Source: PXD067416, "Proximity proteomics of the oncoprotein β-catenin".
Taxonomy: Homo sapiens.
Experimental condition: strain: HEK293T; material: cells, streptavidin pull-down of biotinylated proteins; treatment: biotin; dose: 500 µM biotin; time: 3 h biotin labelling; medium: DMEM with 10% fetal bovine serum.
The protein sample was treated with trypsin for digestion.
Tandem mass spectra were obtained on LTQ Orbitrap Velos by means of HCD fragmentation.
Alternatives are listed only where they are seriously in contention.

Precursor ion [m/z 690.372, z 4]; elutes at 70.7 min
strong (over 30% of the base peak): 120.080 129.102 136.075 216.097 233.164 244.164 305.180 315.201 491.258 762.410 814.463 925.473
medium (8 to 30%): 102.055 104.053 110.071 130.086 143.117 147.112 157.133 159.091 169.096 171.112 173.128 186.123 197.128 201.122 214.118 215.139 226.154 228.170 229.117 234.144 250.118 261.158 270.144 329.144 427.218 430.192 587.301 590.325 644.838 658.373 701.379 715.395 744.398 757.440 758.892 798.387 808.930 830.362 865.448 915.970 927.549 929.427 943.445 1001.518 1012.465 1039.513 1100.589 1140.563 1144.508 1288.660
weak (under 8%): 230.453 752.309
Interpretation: VKISTEVGITNVDLSTVDKDQSIAPK at M+1
Assignment confidence: good
Next best: none
Molecular formula: C119H205N31O43 | Calculated mass: 2756.4808 Da | Explained intensity: 38% | Cleavages seen: 14 of 25 | Measured neutral mass: 2757.459 Da (M+1 peak)
Interpreted peaks:
ion	m/z
immonium E	102.055
y1-H2O	129.102
y1-NH3	130.086
y1	147.112
y2-H2O	226.154
b2	228.170
y2	244.164
y3	315.201
int. NVD	329.144
int. TNVD	430.192
y12²⁺	644.838
b6	658.373
y13²⁺	701.379
b7	757.440
y14²⁺	758.892
b8	814.463
y16²⁺	865.448
y17²⁺	915.970
b9	927.549
y9	1001.518
y10	1100.589
y12	1288.660